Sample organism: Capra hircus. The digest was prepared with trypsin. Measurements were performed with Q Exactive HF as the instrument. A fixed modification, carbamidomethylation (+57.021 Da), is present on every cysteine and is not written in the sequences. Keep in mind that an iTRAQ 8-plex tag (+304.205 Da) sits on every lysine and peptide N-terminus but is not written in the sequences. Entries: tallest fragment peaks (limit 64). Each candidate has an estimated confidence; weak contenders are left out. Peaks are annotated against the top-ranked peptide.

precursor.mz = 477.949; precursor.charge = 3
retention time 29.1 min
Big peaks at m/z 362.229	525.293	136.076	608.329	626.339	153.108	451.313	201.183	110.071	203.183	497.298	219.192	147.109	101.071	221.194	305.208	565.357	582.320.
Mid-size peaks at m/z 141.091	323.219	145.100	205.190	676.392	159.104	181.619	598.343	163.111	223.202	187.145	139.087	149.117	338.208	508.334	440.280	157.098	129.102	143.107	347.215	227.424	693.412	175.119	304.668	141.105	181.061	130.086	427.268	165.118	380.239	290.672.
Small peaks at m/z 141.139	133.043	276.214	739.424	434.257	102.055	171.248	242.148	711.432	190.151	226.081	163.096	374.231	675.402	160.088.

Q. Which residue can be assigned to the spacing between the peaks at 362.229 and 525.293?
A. The distance between the peaks is 163.064, which fits the residue mass of tyrosine (Y), 163.063.

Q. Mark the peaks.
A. y1+ +K = 451.313; y2+ +N = 565.357; y3+ +Q = 693.412; y3++ = 347.215; b1+ +G = 362.229; b2+ +Y = 525.293; b3+ +T = 626.339; b4+ +L = 739.424; y3-H2O+ = 675.402; y3-NH3+ = 676.392; b3-H2O+ = 608.329; a2+ = 497.298; a3+ = 598.343; a4+ = 711.432; imm(Q) = 101.071; imm(Y) = 136.076; intact tag = 305.208

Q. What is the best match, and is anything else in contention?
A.
* GYTLQNK - very strong, 99%

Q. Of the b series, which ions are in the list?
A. b1, b2, b3 and b4.

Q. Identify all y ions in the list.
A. y1, y2 and y3.